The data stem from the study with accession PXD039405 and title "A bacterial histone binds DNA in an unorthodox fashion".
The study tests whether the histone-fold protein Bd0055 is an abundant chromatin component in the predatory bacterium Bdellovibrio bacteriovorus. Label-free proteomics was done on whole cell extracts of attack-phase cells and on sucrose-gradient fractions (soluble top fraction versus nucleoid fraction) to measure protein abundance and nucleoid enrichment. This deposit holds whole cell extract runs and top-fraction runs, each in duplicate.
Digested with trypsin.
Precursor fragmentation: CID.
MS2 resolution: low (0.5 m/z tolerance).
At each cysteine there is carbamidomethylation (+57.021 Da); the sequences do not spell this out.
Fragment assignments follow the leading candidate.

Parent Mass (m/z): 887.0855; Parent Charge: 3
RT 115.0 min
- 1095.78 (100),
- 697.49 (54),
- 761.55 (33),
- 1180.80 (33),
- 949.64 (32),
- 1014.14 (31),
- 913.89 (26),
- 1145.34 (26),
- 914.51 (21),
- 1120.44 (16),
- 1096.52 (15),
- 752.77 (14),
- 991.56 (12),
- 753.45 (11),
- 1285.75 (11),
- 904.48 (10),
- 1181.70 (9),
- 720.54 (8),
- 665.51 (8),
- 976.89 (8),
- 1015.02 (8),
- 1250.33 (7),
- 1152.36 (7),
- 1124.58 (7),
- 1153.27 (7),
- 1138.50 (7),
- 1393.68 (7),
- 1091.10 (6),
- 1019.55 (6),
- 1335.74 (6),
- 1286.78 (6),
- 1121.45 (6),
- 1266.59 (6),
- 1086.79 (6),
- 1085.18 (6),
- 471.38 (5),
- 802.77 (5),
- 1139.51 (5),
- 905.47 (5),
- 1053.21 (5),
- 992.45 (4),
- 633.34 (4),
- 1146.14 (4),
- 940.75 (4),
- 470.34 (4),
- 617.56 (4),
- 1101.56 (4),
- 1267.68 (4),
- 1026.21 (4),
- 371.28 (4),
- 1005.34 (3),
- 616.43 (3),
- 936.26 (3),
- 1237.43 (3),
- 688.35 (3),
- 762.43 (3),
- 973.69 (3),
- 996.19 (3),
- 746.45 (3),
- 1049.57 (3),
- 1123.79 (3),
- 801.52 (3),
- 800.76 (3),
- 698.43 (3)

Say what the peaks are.
b4 371.28; b5 470.34; y4 471.38; b6 633.34; y12²⁺ 697.49; y13-H2O²⁺ or y13-NH3²⁺ 752.77; y13²⁺ 761.55; b9 904.48; b9 iso1 905.47; y16²⁺ 913.89; y17²⁺ 949.64; b10 991.56; b10 iso1 992.45; y18²⁺ 1014.14; y19²⁺ 1095.78; b11-H2O 1120.44; b11-H2O iso1 1121.45; b11 1138.50; b11 iso1 1139.51; y20²⁺ 1145.34; y21²⁺ 1180.80; b12 1266.59; b12 iso1 1267.68; y12 1393.68

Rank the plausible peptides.
DAIAVYEAASFQPGEAEM(+15.99)YEPARK
Probability: 99%

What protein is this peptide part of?
Chemotaxis protein (Bd0663, Q6MQ24, Bdellovibrio bacteriovorus), residues 100 to 123.

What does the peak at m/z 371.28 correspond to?
m/z 371.28 = b4; the first 4 residues (DAIA), charge 1+.

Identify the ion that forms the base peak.
The peak at m/z 1095.78 is the ion y19²⁺, which here means the last 19 residues (YEAASFQPGEAEMYEPARK), charge 2+.